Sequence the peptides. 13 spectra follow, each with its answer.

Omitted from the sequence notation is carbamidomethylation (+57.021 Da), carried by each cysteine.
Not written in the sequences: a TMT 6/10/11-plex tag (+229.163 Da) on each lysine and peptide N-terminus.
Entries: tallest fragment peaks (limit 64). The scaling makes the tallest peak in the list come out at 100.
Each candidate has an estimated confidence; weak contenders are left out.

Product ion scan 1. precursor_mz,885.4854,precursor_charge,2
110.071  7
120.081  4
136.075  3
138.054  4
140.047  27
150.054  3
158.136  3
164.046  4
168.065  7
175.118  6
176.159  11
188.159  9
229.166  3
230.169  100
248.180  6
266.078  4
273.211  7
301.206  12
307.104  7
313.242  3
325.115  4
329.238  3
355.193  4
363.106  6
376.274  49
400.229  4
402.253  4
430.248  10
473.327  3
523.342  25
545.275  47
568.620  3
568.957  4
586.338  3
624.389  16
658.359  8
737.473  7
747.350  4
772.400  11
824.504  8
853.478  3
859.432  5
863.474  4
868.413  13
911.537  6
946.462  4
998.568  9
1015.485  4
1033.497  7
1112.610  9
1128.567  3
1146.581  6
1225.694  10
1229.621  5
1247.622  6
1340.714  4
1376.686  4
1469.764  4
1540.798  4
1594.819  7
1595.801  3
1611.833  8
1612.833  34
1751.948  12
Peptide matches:
1. AEDLNSSSLTFK	99%
Ions assigned:
376.274 y1+ +K
523.342 y2+ +F
624.389 y3+ +T
737.473 y4+ +L
824.504 y5+ +S
911.537 y6+ +S
998.568 y7+ +S
1112.610 y8+ +N
1225.694 y9+ +L
1340.714 y10+ +D
1469.764 y11+ +E
301.206 b1+ +A
430.248 b2+ +E
545.275 b3+ +D
658.359 b4+ +L
772.400 b5+ +N
859.432 b6+ +S
946.462 b7+ +S
1033.497 b8+ +S
1146.581 b9+ +L
1247.622 b10+ +T
1015.485 b8-H2O+
1128.567 b9-H2O+
1229.621 b10-H2O+
1376.686 b11-H2O+
273.211 a1+
402.253 a2+
120.081 imm(F)
230.169 whole tag

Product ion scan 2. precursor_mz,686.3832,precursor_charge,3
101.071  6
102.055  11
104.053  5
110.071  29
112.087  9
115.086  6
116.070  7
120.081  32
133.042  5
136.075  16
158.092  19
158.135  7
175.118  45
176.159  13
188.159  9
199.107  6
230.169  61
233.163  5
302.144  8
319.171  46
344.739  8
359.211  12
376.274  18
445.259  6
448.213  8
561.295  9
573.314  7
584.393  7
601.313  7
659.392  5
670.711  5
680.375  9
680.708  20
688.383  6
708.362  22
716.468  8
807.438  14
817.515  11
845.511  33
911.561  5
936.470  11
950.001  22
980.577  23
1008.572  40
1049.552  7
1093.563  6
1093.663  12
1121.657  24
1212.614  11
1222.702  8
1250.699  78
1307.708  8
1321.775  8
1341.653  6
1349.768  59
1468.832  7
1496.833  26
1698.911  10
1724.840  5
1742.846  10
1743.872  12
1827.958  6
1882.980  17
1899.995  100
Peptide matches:
1. EKEYLEVFIEGSR	99%
Ions assigned:
175.118 y1+ +R
319.171 y3+ +GS
448.213 y4+ +E
561.295 y5+ +I
708.362 y6+ +F
807.438 y7+ +V
936.470 y8+ +E
1049.552 y9+ +L
1212.614 y10+ +Y
1341.653 y11+ +E
1698.911 y12+ +K
359.211 b1+ +E
716.468 b2+ +K
845.511 b3+ +E
1008.572 b4+ +Y
1121.657 b5+ +L
1250.699 b6+ +E
1349.768 b7+ +V
1496.833 b8+ +F
158.092 y1-NH3+
302.144 y3-NH3+
817.515 a3+
980.577 a4+
1093.663 a5+
1222.702 a6+
1321.775 a7+
1468.832 a8+
680.375 precursor-H2O+++
680.708 precursor-NH3+++
102.055 imm(E)
112.087 imm(R-NH3)
120.081 imm(F)
136.075 imm(Y)
230.169 whole tag

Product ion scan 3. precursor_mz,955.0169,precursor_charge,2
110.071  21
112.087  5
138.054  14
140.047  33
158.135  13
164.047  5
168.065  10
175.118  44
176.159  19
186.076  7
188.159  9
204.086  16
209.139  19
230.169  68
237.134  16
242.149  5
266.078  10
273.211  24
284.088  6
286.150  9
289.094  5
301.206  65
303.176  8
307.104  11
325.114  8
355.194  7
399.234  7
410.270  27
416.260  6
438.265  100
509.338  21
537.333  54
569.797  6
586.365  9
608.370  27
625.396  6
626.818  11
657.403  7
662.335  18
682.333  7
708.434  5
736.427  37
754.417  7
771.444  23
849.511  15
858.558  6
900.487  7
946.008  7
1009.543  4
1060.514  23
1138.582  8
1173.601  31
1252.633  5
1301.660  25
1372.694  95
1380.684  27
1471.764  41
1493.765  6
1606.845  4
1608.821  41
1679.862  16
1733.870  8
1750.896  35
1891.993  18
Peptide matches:
1. AHVAQLCENAGLLQR	99%
Ions assigned:
175.118 y1+ +R
303.176 y2+ +Q
416.260 y3+ +L
586.365 y5+ +GL
657.403 y6+ +A
771.444 y7+ +N
900.487 y8+ +E
1060.514 y9+ +C
1173.601 y10+ +L
1301.660 y11+ +Q
1372.694 y12+ +A
1471.764 y13+ +V
1608.821 y14+ +H
301.206 b1+ +A
438.265 b2+ +H
537.333 b3+ +V
608.370 b4+ +A
736.427 b5+ +Q
849.511 b6+ +L
1009.543 b7+ +C
1138.582 b8+ +E
569.797 b8++
1252.633 b9+ +N
626.818 b9++
662.335 b10++ +A
1380.684 b11+ +G
1493.765 b12+ +L
1606.845 b13+ +L
286.150 y2-NH3+
399.234 y3-NH3+
754.417 y7-NH3+
682.333 b11-NH3++
273.211 a1+
410.270 a2+
509.338 a3+
708.434 a5+
946.008 precursor-H2O++
209.139 internal-HV-CO
237.134 internal-HV
242.149 internal-QL
110.071 imm(H)
112.087 imm(R-NH3)
230.169 whole tag

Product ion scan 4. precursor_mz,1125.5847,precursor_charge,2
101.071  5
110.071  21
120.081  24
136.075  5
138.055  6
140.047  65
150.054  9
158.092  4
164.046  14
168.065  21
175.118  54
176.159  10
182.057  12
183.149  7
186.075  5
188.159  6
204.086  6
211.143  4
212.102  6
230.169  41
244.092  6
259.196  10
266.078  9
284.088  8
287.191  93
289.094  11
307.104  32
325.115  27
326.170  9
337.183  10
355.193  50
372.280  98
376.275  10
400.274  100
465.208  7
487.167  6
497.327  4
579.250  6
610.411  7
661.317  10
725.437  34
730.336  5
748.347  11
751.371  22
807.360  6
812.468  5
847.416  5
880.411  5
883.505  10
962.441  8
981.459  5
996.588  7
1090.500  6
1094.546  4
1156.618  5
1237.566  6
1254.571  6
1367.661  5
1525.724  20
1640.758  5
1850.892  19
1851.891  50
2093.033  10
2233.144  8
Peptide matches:
1. GIPLDSALCLTEGLQYDR	99%
Ions assigned:
175.118 y1+ +R
751.371 y6+
880.411 y7+ +E
981.459 y8+ +T
1094.546 y9+ +L
1254.571 y10+ +C
1367.661 y11+ +L
1525.724 y13+ +SA
1640.758 y14+ +D
1850.892 y16+ +PL
287.191 b1+ +G
400.274 b2+ +I
497.327 b3+ +P
610.411 b4+ +L
725.437 b5+ +D
812.468 b6+ +S
883.505 b7+ +A
996.588 b8+ +L
1156.618 b9+ +C
158.092 y1-NH3+
259.196 a1+
372.280 a2+
183.149 internal-IP-CO
211.143 internal-IP
326.170 internal-PLD
101.071 imm(Q)
136.075 imm(Y)
230.169 whole tag

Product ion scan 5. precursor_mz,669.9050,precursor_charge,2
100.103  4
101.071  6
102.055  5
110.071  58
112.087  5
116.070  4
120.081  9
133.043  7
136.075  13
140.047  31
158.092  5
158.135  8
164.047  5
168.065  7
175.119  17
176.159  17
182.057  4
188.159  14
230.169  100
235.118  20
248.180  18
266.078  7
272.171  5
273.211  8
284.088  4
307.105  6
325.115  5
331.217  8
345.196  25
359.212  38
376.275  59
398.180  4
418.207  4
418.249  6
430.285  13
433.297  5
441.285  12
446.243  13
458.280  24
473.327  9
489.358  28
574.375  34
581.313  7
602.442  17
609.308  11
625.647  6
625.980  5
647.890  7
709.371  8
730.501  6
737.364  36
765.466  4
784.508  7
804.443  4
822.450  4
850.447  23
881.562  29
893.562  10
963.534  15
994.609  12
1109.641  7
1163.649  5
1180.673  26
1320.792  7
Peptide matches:
1. DTYQILK	99%
Ions assigned:
376.275 y1+ +K
489.358 y2+ +L
602.442 y3+ +I
730.501 y4+ +Q
893.562 y5+ +Y
994.609 y6+ +T
345.196 b1+ +D
446.243 b2+ +T
609.308 b3+ +Y
737.364 b4+ +Q
850.447 b5+ +I
963.534 b6+ +L
418.249 a2+
581.313 a3+
709.371 a4+
822.450 a5+
101.071 imm(Q)
136.075 imm(Y)
230.169 whole tag

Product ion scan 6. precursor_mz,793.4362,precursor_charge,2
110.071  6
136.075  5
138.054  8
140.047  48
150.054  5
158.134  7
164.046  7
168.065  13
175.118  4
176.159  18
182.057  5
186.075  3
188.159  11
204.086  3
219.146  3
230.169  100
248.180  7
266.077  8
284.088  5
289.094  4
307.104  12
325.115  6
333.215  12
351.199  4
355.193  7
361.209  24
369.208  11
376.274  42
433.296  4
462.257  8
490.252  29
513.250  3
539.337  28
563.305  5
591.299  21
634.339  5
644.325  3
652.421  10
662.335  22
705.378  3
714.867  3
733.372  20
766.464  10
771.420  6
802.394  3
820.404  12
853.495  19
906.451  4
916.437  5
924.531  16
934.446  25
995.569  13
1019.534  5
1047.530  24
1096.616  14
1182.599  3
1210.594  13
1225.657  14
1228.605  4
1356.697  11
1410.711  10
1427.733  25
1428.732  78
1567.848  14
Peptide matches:
1. METAASNLYK	99%
Ions assigned:
376.274 y1+ +K
539.337 y2+ +Y
652.421 y3+ +L
766.464 y4+ +N
853.495 y5+ +S
924.531 y6+ +A
995.569 y7+ +A
1096.616 y8+ +T
1225.657 y9+ +E
361.209 b1+ +M
490.252 b2+ +E
591.299 b3+ +T
662.335 b4+ +A
733.372 b5+ +A
820.404 b6+ +S
934.446 b7+ +N
1047.530 b8+ +L
1210.594 b9+ +Y
644.325 b4-H2O+
802.394 b6-H2O+
916.437 b7-H2O+
333.215 a1+
462.257 a2+
563.305 a3+
634.339 a4+
705.378 a5+
906.451 a7+
1019.534 a8+
1182.599 a9+
136.075 imm(Y)
230.169 whole tag

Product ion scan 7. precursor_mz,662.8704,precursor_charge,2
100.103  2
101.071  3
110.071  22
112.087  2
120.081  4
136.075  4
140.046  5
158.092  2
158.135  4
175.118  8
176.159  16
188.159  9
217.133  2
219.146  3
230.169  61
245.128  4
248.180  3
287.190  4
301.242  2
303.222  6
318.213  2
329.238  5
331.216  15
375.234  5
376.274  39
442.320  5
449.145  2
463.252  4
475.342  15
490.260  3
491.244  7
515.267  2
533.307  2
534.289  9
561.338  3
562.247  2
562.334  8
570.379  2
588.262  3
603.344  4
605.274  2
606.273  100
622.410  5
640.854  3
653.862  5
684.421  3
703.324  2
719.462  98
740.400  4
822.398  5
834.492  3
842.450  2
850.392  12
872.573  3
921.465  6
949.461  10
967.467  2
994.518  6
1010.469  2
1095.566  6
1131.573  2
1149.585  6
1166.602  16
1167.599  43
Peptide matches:
1. TCDPFVK	99%
Ions assigned:
376.274 y1+ +K
475.342 y2+ +V
622.410 y3+ +F
719.462 y4+ +P
834.492 y5+ +D
994.518 y6+ +C
331.216 b1+ +T
491.244 b2+ +C
606.273 b3+ +D
703.324 b4+ +P
850.392 b5+ +F
949.461 b6+ +V
588.262 b3-H2O+
303.222 a1+
463.252 a2+
822.398 a5+
921.465 a6+
653.862 precursor-H2O++
217.133 internal-PF-CO
245.128 internal-PF
120.081 imm(F)
230.169 whole tag

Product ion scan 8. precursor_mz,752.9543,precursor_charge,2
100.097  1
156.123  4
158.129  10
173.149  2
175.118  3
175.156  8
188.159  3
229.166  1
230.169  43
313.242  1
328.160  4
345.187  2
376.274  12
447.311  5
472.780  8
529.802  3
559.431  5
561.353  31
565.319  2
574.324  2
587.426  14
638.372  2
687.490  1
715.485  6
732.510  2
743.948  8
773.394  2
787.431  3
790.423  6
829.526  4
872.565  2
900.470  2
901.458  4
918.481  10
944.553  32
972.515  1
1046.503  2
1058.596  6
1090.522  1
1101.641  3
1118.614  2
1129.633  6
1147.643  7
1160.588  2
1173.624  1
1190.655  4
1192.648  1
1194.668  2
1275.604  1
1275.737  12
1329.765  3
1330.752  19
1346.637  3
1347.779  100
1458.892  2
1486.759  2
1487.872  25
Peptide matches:
1. KQNDNAK	99%
Ions assigned:
376.274 y1+ +K
447.311 y2+ +A
561.353 y3+ +N
790.423 y5+ +ND
918.481 y6+ +Q
587.426 b1+ +K
715.485 b2+ +Q
829.526 b3+ +N
944.553 b4+ +D
472.780 b4++
1058.596 b5+ +N
529.802 b5++
1129.633 b6+ +A
565.319 b6++
773.394 y5-NH3+
900.470 y6-H2O+
901.458 y6-NH3+
559.431 a1+
687.490 a2+
1101.641 a6+
743.948 precursor-H2O++
230.169 whole tag

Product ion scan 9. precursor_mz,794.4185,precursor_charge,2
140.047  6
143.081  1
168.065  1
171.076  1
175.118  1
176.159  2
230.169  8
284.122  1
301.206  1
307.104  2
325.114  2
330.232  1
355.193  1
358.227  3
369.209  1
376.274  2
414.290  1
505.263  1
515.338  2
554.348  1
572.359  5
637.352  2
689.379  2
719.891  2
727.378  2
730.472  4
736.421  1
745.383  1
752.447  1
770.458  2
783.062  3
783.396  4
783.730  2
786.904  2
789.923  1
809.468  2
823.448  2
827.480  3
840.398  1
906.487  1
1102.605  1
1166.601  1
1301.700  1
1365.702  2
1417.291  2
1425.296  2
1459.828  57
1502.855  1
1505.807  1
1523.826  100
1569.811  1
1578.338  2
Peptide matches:
1. QM[+15.9949]LM[+15.9949]SVCTK	90%
Ions assigned:
376.274 y1+ +K
637.352 y3+ +CT
736.421 y4+ +V
823.448 y5+ +S
358.227 b1+ +Q
505.263 b2+ +M[+15.9949]
906.487 y6-CH4SO+
1166.601 y8-CH4SO+
554.348 b3-CH4SO+
330.232 a1+
230.169 whole tag

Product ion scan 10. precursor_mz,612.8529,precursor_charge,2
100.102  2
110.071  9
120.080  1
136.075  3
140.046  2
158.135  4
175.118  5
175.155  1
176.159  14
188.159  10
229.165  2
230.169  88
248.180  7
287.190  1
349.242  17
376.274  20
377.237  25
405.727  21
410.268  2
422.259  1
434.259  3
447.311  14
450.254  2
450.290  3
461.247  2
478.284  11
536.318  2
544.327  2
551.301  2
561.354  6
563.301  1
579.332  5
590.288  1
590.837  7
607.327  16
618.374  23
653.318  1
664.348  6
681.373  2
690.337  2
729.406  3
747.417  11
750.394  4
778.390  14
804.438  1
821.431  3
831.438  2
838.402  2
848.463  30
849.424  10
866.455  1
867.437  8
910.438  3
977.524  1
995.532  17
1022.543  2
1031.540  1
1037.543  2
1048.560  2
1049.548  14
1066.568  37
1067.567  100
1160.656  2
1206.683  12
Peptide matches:
1. FTEGNAK	99%
Ions assigned:
376.274 y1+ +K
447.311 y2+ +A
561.354 y3+ +N
618.374 y4+ +G
747.417 y5+ +E
848.463 y6+ +T
377.237 b1+ +F
478.284 b2+ +T
607.327 b3+ +E
664.348 b4+ +G
778.390 b5+ +N
849.424 b6+ +A
544.327 y3-NH3+
729.406 y5-H2O+
831.438 y6-NH3+
349.242 a1+
450.290 a2+
579.332 a3+
750.394 a5+
821.431 a6+
120.080 imm(F)
230.169 whole tag

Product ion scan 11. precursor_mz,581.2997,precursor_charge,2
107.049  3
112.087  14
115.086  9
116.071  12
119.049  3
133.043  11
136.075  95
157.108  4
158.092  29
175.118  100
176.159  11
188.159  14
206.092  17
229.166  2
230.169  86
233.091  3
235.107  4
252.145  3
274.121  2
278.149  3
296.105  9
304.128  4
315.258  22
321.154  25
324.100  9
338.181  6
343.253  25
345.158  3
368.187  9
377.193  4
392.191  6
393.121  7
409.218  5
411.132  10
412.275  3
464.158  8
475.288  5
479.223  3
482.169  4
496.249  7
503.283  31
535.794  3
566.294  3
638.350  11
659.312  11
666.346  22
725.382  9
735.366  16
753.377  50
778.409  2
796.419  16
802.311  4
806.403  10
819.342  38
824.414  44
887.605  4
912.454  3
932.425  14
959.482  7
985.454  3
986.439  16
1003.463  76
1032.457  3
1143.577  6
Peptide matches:
1. ICYSAYR	99%
Ions assigned:
175.118 y1+ +R
338.181 y2+ +Y
409.218 y3+ +A
496.249 y4+ +S
659.312 y5+ +Y
819.342 y6+ +C
343.253 b1+ +I
503.283 b2+ +C
666.346 b3+ +Y
753.377 b4+ +S
824.414 b5+ +A
157.108 y1-H2O+
158.092 y1-NH3+
321.154 y2-NH3+
392.191 y3-NH3+
479.223 y4-NH3+
802.311 y6-NH3+
735.366 b4-H2O+
806.403 b5-H2O+
315.258 a1+
475.288 a2+
638.350 a3+
725.382 a4+
796.419 a5+
235.107 internal-AY
296.105 internal-CY-CO
324.100 internal-CY
393.121 internal-CYS-H2O
411.132 internal-CYS
482.169 internal-CYSA
112.087 imm(R-NH3)
133.043 imm(C(cam))
136.075 imm(Y)
230.169 whole tag

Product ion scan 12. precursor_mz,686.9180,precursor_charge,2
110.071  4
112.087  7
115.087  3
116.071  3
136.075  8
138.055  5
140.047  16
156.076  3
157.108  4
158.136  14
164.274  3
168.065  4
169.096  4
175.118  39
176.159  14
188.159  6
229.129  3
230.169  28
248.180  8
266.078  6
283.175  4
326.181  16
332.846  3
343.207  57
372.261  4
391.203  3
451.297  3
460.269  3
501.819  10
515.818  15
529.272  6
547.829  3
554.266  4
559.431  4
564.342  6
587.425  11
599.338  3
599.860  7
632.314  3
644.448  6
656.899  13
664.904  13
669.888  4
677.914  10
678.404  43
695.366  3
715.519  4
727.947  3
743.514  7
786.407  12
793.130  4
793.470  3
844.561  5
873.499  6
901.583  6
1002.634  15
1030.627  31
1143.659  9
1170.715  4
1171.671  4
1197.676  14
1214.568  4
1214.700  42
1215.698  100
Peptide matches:
1. KGVTGEPAR	99%
Ions assigned:
175.118 y1+ +R
343.207 y3+ +PA
529.272 y5+ +GE
786.407 y8+ +GVT
587.425 b1+ +K
644.448 b2+ +G
743.514 b3+ +V
844.561 b4+ +T
901.583 b5+ +G
451.297 b5++
1030.627 b6+ +E
515.818 b6++
564.342 b7++ +P
599.860 b8++ +A
157.108 y1-H2O+
229.129 y2-NH3+
326.181 y3-NH3+
559.431 a1+
715.519 a3+
1002.634 a6+
677.914 precursor-H2O++
678.404 precursor-NH3++
169.096 internal-PA
112.087 imm(R-NH3)
230.169 whole tag

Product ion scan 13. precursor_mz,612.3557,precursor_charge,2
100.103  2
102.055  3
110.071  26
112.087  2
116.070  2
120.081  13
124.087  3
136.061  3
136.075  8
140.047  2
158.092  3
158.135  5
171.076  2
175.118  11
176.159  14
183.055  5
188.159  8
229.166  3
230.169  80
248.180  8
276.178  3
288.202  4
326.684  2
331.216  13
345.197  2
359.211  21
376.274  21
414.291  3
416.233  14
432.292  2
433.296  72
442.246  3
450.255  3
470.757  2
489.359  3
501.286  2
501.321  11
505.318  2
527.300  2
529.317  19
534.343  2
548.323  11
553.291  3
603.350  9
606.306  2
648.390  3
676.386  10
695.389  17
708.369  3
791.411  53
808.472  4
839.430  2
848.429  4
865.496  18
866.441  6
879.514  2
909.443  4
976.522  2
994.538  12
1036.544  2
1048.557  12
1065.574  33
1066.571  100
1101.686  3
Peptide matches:
1. EGLFDGK	99%
Ions assigned:
376.274 y1+ +K
433.296 y2+ +G
548.323 y3+ +D
695.389 y4+ +F
808.472 y5+ +L
865.496 y6+ +G
359.211 b1+ +E
416.233 b2+ +G
529.317 b3+ +L
676.386 b4+ +F
791.411 b5+ +D
848.429 b6+ +G
331.216 a1+
501.321 a3+
648.390 a4+
603.350 precursor-H2O++
102.055 imm(E)
120.081 imm(F)
230.169 whole tag

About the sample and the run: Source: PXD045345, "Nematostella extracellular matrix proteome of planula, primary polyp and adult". The sample derives from Nematostella vectensis. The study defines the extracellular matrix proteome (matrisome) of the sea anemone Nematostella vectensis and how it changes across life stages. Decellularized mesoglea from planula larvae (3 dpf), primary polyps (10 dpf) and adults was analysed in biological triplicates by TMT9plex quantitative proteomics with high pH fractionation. The protease used was trypsin. The instrument was Q Exactive.